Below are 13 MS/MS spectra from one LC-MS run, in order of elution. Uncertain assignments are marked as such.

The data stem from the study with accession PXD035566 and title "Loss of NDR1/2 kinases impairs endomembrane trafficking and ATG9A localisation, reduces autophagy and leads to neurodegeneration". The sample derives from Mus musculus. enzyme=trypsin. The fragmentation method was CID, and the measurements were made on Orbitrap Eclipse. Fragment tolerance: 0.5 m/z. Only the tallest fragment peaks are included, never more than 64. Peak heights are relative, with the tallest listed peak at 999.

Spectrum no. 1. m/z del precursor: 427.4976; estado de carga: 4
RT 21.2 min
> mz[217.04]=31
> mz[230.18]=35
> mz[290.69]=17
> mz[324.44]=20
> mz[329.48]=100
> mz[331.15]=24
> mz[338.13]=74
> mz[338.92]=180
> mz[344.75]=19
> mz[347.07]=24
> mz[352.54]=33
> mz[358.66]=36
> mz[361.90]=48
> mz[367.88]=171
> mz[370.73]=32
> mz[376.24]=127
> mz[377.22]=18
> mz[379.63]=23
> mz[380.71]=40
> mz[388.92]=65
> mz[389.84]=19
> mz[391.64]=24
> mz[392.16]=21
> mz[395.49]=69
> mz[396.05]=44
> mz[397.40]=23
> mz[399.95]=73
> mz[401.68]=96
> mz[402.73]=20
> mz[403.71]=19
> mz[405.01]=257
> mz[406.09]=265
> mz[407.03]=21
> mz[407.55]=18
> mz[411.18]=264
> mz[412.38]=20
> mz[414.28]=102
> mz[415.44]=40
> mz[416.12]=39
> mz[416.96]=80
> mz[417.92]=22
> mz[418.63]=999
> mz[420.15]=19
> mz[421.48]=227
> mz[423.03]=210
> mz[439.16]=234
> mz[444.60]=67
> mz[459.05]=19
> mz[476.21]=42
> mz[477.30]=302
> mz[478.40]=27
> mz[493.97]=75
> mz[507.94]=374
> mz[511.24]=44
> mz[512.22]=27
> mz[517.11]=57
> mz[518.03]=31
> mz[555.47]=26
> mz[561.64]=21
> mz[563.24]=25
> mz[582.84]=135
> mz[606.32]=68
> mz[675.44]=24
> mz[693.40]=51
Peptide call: [+229.1629]-RGHPTVHSETK[+229.1629] (confidence 99%)
Explained peaks:
| m/z | ion |
|---|---|
| 367.88 | b8+++ |
| 376.24 | y1 |
| 377.22 | y1 isotope |
| 411.18 | b9+++ |
| 423.03 | precursor-H2O++++ |
| 439.16 | b6++ |
| 477.30 | y2 |
| 478.40 | y2 isotope |
| 507.94 | b7++ |
| 606.32 | y3 |
| 693.40 | y4 |

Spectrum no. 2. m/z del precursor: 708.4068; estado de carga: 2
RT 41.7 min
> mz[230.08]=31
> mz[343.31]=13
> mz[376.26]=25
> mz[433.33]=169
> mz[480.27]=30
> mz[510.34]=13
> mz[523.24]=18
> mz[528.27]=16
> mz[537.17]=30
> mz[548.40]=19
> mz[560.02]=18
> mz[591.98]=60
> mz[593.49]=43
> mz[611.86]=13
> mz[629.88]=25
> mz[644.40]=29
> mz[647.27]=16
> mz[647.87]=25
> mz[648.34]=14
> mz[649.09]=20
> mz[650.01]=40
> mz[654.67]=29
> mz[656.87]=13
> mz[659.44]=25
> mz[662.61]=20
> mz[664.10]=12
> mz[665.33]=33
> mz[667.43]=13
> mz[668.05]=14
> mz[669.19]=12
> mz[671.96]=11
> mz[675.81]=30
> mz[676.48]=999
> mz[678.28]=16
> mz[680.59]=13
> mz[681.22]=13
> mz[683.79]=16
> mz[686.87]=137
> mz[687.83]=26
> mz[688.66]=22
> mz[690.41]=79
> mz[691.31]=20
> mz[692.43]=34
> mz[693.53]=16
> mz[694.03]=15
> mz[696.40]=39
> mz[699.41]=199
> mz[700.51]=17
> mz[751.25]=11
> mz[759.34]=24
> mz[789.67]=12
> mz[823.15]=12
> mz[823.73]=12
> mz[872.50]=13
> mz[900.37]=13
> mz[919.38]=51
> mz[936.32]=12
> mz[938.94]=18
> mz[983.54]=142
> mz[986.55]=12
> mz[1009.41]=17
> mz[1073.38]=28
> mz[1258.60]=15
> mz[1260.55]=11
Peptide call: [+229.1629]-LHIGM[+15.9949]ENK[+229.1629] (confidence 90%)
Explained peaks:
| m/z | ion |
|---|---|
| 376.26 | y1 |
| 480.27 | b2 |
| 537.17 | y7++ |
| 593.49 | b3 |
| 699.41 | precursor-H2O++ |
| 919.38 | y6-NH3 |
| 1073.38 | y7 |

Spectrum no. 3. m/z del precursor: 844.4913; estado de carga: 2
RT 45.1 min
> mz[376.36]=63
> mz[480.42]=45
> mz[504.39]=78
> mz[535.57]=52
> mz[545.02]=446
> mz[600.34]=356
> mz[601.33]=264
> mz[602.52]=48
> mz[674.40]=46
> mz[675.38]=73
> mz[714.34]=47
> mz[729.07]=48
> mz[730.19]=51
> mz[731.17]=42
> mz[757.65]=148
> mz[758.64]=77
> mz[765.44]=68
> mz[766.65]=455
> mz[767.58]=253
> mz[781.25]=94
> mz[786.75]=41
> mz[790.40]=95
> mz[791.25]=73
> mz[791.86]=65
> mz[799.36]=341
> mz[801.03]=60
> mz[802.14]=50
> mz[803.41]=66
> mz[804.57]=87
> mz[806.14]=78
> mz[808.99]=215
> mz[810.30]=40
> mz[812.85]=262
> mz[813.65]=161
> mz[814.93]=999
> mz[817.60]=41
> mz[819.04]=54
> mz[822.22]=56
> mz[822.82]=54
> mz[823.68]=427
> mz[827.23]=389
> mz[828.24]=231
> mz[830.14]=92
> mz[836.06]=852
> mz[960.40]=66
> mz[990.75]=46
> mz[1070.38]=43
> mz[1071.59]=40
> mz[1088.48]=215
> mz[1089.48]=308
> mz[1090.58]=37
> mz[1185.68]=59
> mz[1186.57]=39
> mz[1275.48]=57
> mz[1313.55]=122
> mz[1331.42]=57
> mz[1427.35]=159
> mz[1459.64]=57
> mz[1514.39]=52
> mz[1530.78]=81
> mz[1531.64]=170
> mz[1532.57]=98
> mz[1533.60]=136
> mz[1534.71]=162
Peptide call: [+229.1629]-ALADEREAVQK[+229.1629] (confidence 99%)
Explained peaks:
| m/z | ion |
|---|---|
| 376.36 | y1 |
| 480.42 | y6++ |
| 504.39 | y2 |
| 545.02 | y7++ |
| 600.34 | b4 |
| 674.40 | y4 |
| 803.41 | y5 |
| 1088.48 | y7 |
| 1185.68 | y8-H2O |

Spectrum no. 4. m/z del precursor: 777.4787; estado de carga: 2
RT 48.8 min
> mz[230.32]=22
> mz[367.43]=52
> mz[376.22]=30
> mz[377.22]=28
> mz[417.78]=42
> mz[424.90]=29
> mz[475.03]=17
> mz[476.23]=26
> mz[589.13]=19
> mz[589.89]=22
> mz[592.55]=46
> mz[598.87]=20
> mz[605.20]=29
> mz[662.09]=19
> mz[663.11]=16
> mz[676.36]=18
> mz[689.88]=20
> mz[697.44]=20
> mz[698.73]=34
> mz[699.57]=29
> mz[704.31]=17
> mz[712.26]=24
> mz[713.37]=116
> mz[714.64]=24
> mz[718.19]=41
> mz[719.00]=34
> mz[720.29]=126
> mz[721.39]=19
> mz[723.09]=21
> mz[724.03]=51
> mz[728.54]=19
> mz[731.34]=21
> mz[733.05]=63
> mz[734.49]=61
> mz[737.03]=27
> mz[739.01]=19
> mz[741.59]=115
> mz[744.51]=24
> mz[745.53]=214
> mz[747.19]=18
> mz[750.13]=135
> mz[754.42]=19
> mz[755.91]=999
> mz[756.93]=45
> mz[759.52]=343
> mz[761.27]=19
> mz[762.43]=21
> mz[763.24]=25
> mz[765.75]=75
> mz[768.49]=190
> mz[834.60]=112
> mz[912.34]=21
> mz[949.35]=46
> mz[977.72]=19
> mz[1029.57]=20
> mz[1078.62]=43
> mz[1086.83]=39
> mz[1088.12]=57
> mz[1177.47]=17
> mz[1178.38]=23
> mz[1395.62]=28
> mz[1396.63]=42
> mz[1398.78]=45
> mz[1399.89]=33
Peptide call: [+229.1629]-FVEDTK[+229.1629]K[+229.1629] (confidence 90%)
Explained peaks:
| m/z | ion |
|---|---|
| 376.22 | y1 |
| 476.23 | b2 |
| 605.20 | b3 |
| 720.29 | b4 |
| 721.39 | b4 isotope |
| 768.49 | precursor-H2O++ |
| 834.60 | y3 |
| 1078.62 | y5 |

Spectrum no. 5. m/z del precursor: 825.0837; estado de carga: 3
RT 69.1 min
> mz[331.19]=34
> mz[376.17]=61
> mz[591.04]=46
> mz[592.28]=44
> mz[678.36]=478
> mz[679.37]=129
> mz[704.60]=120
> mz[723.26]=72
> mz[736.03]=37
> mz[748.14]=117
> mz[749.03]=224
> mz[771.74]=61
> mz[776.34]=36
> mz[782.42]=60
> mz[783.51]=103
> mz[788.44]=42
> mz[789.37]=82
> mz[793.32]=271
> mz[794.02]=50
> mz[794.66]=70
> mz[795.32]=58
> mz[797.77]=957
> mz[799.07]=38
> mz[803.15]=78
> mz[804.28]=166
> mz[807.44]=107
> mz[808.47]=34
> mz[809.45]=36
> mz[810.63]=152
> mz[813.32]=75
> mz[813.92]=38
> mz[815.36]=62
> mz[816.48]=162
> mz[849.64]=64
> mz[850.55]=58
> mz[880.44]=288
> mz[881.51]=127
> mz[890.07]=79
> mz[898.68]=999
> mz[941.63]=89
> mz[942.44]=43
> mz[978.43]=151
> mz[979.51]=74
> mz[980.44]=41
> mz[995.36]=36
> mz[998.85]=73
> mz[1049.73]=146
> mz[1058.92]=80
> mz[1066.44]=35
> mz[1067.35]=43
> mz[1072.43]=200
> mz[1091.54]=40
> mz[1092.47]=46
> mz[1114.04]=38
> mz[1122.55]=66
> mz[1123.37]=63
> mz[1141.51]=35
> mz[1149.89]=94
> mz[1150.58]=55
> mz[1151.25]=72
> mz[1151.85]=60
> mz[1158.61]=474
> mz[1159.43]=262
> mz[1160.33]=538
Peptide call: [+229.1629]-TFNGSIELC[+57.0215]RADSDSSQK[+229.1629] (confidence 99%)
Explained peaks:
| m/z | ion |
|---|---|
| 331.19 | b1 |
| 376.17 | y1 |
| 678.36 | y4 |
| 679.37 | y4 isotope |
| 704.60 | b10++ |
| 748.14 | y11++ |
| 776.34 | y5-NH3 |
| 793.32 | y5 |
| 797.77 | b12++ |
| 880.44 | y6 |
| 881.51 | y6 isotope |
| 898.68 | b14++ |
| 941.63 | y15++ |
| 978.43 | b7 |
| 979.51 | b7 isotope |
| 995.36 | y7 |
| 1049.73 | b17++ |
| 1066.44 | y8 |
| 1072.43 | y17++ |
| 1091.54 | b8 |

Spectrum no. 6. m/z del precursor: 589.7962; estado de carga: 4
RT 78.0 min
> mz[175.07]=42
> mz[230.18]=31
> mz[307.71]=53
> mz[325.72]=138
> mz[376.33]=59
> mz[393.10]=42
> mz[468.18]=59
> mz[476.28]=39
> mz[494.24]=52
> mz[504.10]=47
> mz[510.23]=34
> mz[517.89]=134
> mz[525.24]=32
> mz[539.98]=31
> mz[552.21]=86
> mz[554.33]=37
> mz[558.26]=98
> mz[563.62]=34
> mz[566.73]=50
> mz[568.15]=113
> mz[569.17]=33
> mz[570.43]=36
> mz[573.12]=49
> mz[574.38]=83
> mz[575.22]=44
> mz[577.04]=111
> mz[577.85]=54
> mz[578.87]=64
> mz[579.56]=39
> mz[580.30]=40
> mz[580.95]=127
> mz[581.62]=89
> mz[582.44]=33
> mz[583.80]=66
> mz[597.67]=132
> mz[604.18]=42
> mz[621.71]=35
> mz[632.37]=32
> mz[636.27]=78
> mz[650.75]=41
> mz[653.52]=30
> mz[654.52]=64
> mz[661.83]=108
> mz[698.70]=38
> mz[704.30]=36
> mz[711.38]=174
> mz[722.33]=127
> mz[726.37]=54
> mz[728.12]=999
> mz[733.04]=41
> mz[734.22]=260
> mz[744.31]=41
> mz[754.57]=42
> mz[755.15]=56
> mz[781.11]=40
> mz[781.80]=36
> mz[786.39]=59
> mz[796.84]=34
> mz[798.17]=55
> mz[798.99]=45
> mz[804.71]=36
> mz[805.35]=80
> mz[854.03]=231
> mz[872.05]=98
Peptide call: [+229.1629]-RVEFSGEC[+57.0215]LNLGDRGFDR (confidence 99%)
Explained peaks:
| m/z | ion |
|---|---|
| 175.07 | y1 |
| 325.72 | y5++ |
| 494.24 | y4 |
| 517.89 | b7++ |
| 581.62 | y10++ or y15+++ |
| 597.67 | b8++ |
| 632.37 | y5-H2O |
| 661.83 | y11++ |
| 711.38 | b10++ |
| 726.37 | y12++ |
| 728.12 | b17+++ |
| 854.03 | b13++ |
| 872.05 | y15++ |

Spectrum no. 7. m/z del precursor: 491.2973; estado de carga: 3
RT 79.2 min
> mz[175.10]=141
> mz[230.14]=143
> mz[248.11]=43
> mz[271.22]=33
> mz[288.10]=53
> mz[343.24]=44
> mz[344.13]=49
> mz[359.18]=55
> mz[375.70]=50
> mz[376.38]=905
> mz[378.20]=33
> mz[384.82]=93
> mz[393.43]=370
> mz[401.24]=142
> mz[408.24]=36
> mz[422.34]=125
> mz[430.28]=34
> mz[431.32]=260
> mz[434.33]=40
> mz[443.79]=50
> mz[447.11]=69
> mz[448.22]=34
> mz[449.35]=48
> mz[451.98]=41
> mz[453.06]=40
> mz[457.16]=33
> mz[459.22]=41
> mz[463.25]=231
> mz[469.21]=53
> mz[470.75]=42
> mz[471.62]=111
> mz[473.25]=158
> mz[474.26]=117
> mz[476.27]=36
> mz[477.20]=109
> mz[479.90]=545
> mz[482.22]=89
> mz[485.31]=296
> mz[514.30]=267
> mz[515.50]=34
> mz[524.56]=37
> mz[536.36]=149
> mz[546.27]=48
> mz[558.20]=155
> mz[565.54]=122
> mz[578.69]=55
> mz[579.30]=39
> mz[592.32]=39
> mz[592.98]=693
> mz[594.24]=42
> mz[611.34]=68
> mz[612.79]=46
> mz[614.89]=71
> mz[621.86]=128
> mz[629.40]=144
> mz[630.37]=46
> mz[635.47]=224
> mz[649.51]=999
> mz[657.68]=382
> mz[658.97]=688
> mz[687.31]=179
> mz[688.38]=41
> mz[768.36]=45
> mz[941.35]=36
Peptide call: [+229.1629]-LSGAERDLLLR (confidence 99%)
Explained peaks:
| m/z | ion |
|---|---|
| 175.10 | y1 |
| 288.10 | y2 |
| 343.24 | b1 |
| 344.13 | b5++ |
| 393.43 | y6++ |
| 401.24 | y3 |
| 422.34 | b6++ |
| 430.28 | b2 |
| 459.22 | a3 |
| 469.21 | b3-H2O |
| 479.90 | b7++ |
| 485.31 | precursor-H2O+++ |
| 514.30 | y4 |
| 515.50 | y4 isotope |
| 536.36 | b8++ |
| 558.20 | b4 |
| 565.54 | y10++ |
| 592.98 | b9++ |
| 611.34 | y5-H2O |
| 629.40 | y5 |
| 630.37 | y5 isotope |
| 649.51 | b10++ |
| 687.31 | b5 |
| 688.38 | b5 isotope |

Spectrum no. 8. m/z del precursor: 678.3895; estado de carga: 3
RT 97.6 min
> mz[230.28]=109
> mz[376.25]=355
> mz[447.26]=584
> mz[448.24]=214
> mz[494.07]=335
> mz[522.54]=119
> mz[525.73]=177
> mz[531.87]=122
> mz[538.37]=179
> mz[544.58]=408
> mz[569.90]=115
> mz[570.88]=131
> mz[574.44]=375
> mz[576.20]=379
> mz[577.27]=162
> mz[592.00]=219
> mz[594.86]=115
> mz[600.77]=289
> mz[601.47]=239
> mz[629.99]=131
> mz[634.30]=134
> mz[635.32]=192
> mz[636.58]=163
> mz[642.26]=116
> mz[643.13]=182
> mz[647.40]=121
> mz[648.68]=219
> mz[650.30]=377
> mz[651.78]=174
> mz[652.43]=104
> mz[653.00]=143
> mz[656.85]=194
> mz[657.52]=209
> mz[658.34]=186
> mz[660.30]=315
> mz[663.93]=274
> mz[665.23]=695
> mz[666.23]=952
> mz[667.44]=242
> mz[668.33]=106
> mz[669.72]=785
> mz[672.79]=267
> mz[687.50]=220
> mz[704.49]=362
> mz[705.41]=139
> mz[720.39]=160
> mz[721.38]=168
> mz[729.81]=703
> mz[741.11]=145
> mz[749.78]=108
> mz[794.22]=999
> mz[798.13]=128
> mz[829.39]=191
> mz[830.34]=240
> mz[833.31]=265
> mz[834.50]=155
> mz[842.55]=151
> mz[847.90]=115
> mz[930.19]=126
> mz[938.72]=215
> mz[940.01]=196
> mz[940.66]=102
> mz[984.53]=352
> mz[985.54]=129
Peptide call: [+229.1629]-ERNMLLTLEQEAK[+229.1629] (confidence 95%)
Explained peaks:
| m/z | ion |
|---|---|
| 376.25 | y1 |
| 447.26 | y2 |
| 448.24 | y2 isotope |
| 494.07 | b6++ |
| 544.58 | b7++ |
| 576.20 | y3 |
| 577.27 | y3 isotope |
| 600.77 | b8++ |
| 665.23 | b9++ |
| 704.49 | y4 |
| 705.41 | y4 isotope |
| 729.81 | b10++ |
| 794.22 | b11++ |
| 833.31 | y5 |
| 834.50 | y5 isotope |

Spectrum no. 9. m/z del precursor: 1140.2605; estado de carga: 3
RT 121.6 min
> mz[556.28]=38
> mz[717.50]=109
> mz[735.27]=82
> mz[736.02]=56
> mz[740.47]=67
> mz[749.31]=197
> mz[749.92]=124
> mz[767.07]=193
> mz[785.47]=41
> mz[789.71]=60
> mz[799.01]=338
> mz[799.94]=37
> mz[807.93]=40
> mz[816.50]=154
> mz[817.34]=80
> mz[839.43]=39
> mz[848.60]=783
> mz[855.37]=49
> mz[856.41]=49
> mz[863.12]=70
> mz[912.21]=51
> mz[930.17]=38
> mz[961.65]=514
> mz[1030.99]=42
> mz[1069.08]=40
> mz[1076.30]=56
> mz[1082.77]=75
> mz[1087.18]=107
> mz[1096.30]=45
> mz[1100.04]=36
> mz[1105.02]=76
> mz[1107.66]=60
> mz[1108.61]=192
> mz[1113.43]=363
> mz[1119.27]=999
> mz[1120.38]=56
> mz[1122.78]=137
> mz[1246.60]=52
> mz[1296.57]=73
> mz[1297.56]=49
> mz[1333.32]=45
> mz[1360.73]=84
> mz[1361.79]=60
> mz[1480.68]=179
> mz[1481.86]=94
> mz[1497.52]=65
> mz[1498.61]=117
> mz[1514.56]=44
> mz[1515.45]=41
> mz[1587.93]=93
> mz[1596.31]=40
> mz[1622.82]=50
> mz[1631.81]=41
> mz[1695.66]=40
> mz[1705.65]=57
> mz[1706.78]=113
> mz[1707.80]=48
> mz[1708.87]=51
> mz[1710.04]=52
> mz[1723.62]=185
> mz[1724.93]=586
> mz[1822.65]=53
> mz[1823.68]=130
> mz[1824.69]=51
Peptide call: [+229.1629]-AALAGGTTM[+15.9949]ILDHVFPDAGVSLLAAYEQWR (confidence 55%) / other (confidence 45%)
Explained peaks:
| m/z | ion |
|---|---|
| 556.28 | b4 |
| 749.31 | b13++ |
| 799.01 | b14++ |
| 961.65 | y17++ |
| 1360.73 | b12 |
| 1361.79 | b12 isotope |
| 1622.82 | b29++ |

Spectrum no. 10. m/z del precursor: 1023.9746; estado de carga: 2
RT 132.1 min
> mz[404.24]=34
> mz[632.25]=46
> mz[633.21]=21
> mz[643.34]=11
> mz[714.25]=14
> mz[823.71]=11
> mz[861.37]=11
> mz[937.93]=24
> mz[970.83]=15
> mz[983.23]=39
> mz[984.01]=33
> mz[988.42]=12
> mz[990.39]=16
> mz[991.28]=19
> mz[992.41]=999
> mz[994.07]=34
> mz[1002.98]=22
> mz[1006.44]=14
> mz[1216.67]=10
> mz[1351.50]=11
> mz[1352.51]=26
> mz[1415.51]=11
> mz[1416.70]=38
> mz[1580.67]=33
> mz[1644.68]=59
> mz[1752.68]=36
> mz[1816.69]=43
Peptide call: [+229.1629]-LNWAFEM[+15.9949]YDLDGDGR (confidence 90%)
Explained peaks:
| m/z | ion |
|---|---|
| 404.24 | y4 |
| 632.25 | y6 |
| 633.21 | y6 isotope |
| 643.34 | b3 |
| 714.25 | b4 |
| 861.37 | b5 |
| 990.39 | b6 |
| 1415.51 | b9 |

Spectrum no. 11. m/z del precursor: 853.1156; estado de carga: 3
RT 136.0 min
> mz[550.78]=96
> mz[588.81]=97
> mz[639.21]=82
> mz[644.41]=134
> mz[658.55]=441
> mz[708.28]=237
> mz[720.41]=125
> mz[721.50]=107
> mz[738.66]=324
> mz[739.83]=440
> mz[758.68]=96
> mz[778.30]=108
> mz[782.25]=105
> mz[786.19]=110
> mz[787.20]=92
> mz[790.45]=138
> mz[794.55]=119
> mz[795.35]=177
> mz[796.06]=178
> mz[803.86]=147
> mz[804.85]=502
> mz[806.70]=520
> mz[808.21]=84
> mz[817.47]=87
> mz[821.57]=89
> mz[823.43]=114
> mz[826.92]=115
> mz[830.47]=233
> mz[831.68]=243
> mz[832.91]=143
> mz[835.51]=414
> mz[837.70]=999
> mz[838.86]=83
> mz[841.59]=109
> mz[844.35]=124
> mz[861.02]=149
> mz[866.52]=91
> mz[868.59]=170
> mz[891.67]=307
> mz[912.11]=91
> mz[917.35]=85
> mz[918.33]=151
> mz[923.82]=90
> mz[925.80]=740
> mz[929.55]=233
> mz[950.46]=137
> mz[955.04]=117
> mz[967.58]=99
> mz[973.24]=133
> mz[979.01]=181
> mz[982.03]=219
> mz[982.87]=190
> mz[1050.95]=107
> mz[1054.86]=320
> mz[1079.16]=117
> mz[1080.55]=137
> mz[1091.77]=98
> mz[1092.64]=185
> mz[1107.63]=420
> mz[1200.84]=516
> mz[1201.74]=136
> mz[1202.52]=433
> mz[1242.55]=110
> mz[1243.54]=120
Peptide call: [+229.1629]-DITGLREATEYEIELYGISR (confidence 90%)
Explained peaks:
| m/z | ion |
|---|---|
| 658.55 | b10++ |
| 708.28 | y6 |
| 738.66 | y19+++ |
| 739.83 | b11++ |
| 804.85 | b12++ |
| 861.02 | b13++ |
| 925.80 | b14++ |
| 950.46 | y8 |
| 982.03 | b15++ |
| 1242.55 | y10 |

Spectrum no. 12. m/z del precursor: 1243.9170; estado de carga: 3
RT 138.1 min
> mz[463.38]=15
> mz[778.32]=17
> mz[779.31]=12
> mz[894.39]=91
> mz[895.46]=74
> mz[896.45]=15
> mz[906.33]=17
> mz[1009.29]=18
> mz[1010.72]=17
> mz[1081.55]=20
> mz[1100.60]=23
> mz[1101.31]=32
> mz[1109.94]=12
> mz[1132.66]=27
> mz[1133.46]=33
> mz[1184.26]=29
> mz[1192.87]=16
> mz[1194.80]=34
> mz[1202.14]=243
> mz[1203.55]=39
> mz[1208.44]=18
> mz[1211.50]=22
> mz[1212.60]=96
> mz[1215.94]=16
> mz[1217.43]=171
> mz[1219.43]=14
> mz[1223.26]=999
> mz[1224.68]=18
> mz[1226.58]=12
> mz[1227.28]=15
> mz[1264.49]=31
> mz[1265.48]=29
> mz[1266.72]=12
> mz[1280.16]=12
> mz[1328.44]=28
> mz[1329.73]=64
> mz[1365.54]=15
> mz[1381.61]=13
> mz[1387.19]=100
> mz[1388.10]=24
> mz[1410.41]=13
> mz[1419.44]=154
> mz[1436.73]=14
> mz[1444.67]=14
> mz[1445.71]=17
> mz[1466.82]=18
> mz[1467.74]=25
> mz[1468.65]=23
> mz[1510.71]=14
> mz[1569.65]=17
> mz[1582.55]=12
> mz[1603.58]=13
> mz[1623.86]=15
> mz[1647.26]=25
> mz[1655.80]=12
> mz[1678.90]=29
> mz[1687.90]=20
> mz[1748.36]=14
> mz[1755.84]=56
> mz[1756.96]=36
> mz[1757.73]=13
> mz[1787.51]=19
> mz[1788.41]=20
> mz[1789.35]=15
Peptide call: [+229.1629]-QQYEQC[+57.0215]M[+15.9949]DLQLFYRDTEQVDNWMSK[+229.1629] (confidence 90%)
Explained peaks:
| m/z | ion |
|---|---|
| 894.39 | y5 |
| 1132.66 | b15++ |
| 1328.44 | b8 |

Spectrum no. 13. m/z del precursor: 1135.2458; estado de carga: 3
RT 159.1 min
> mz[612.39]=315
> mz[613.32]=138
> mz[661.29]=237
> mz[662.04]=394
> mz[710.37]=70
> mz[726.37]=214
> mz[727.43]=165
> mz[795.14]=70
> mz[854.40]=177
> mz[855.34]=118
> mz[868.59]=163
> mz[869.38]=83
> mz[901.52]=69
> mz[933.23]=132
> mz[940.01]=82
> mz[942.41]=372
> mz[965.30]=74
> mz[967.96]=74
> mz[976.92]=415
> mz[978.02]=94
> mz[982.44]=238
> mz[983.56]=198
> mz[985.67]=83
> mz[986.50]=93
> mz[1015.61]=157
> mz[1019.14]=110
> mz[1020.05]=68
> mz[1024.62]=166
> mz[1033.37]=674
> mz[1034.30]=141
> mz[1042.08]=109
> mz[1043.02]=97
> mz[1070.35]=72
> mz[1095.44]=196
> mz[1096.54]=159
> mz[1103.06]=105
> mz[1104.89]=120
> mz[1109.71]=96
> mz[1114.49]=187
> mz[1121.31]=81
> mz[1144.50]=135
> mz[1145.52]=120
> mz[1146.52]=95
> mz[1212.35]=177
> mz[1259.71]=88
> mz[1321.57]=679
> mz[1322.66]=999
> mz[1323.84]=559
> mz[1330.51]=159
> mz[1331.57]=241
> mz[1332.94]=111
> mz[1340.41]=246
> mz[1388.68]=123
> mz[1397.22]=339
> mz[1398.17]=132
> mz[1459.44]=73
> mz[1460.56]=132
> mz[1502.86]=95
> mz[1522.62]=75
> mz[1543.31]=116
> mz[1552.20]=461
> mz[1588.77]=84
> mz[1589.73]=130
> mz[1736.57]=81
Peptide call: [+229.1629]-LDLDNSGSLSVEEFM[+15.9949]SLPELQQNPLVQR (confidence 90%)
Explained peaks:
| m/z | ion |
|---|---|
| 612.39 | y5 |
| 613.32 | y5 isotope |
| 661.29 | y11++ |
| 726.37 | y6 |
| 795.14 | b13++ |
| 854.40 | y7 |
| 855.34 | y7 isotope |
| 868.59 | b14++ |
| 942.41 | b15++ |
| 965.30 | y8-NH3 |
| 982.44 | y8 |
| 985.67 | b16++ |
| 1042.08 | b17++ |
| 1095.44 | y9 |
| 1096.54 | y9 isotope |
| 1144.50 | b9 |
| 1145.52 | b9 isotope |
| 1321.57 | y11 |
| 1330.51 | b11 or b22-H2O++ |
| 1459.44 | b12 |
| 1588.77 | b13 |